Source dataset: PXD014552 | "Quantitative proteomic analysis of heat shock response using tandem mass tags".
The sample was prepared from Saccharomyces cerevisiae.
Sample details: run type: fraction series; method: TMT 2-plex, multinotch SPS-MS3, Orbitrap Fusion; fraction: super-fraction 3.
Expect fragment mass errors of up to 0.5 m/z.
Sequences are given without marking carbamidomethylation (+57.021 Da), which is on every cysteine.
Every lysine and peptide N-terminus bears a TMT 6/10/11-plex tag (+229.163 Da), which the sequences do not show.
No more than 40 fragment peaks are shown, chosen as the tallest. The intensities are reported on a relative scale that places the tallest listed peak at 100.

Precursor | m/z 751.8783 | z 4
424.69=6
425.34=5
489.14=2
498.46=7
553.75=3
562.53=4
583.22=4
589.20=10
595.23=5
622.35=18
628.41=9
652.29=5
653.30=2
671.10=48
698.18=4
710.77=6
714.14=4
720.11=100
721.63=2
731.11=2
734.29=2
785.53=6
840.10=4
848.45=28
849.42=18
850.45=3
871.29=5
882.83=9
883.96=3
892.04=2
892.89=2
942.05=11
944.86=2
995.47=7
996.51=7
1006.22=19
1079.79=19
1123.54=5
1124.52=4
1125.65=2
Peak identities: -
Proposed peptide: unidentified
Precursor neutral mass: 3003.484 Da